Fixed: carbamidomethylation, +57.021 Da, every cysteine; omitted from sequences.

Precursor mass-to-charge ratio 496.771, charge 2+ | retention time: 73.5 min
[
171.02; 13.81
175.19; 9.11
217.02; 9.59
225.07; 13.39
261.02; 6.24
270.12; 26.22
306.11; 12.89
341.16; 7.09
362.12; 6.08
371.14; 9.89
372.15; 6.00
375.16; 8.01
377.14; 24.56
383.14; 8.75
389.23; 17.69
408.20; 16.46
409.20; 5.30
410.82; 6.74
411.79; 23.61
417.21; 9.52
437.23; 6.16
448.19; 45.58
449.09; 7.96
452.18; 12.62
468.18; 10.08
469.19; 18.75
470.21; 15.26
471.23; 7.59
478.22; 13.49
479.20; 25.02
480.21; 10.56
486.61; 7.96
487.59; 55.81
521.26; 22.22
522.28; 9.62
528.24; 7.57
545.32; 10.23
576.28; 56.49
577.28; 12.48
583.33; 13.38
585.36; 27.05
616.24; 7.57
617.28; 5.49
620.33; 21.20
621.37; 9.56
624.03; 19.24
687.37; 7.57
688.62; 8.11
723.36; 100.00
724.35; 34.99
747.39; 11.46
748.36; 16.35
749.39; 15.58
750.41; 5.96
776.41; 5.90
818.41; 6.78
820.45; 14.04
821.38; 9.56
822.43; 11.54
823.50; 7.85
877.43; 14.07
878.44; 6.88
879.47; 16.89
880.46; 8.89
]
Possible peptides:
- LGVFQAAMR (99%)
Modifications: none; Elemental formula: C44H73N13O11S; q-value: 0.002; Taxon: Thermaerobacillus caldiproteolyticus; Peptide ends: one end was not made by the enzyme
Assignments: 171.02 b2, 175.19 y1, 270.12 b3, 306.11 y2, 362.12 y6²⁺, 377.14 y3, 389.23 a4, 411.79 y7²⁺, 417.21 b4, 448.19 y4, 449.09 y4 iso1, 487.59 precursor-H2O²⁺, 528.24 b5-NH3, 545.32 b5, 576.28 y5, 577.28 y5 iso1, 616.24 b6, 687.37 b7, 723.36 y6, 724.35 y6 iso1, 818.41 b8, 822.43 y7, 823.50 y7 iso1, 879.47 y8, 880.46 y8 iso1

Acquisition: Material from Thermaerobacillus caldiproteolyticus was analysed. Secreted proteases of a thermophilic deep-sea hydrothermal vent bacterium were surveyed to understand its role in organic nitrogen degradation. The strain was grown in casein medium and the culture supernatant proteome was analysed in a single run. Conditions of this sample: strain: 1A02591; material: culture supernatant (secretome); medium: casein medium (0.3% casein, 0.2% yeast extract, artificial seawater, pH 7.5); time: 12 h growth at 55°C; extract: TCA/acetone precipitated proteins, trypsin digest; genome: JAEILW000000000. Protease used: trypsin. Measured on LTQ Orbitrap Elite (CID). MS2 resolution: low (0.5 m/z tolerance).